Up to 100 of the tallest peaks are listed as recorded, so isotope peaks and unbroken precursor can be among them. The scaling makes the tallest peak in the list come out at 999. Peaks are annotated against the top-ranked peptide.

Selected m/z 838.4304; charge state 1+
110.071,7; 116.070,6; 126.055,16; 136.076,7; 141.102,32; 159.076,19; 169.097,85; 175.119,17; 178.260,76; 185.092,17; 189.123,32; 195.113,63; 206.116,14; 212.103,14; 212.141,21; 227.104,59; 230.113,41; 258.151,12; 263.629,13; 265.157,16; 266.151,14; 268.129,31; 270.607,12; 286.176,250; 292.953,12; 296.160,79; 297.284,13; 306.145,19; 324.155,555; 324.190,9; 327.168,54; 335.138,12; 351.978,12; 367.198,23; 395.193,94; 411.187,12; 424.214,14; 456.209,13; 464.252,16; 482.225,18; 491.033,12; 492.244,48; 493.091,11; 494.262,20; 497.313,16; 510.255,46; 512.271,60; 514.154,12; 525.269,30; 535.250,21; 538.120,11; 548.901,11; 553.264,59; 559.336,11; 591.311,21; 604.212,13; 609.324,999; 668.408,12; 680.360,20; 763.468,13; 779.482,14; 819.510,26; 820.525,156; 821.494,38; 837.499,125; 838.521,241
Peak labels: 141.102 int. AP-CO, 159.076 b2+, 169.097 int. AP, 189.123 y2+, 195.113 int. PP, 227.104 int. PE, 230.113 b3+, 266.151 int. APP, 286.176 y3+, 306.145 int. PPE-H2O, 324.155 int. PPE, 327.168 b4+, 395.193 int. APPE, 424.214 b5+, 492.244 int. PPEPA, 494.262 y5-H2O+, 512.271 y5+, 525.269 a6+, 535.250 b6-H2O+, 553.264 b6+, 591.311 y6-H2O+, 609.324 y6+, 680.360 y7+
Top hit: SAAPPEPAV
Certainty: 0.99
Modifications: none
Calculated monoisotopic mass: 837.4232 Da
Explained intensity: 67%
Bonds covered: 6 of 8
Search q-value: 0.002
From protein: Zinc finger protein 296 (ZNF296, Q8WUU4)
Species: Homo sapiens

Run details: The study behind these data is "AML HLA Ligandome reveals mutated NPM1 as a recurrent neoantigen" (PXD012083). Species of origin: Homo sapiens. No digest: the peptides were measured without adding a protease. Which fragmentation method? HCD.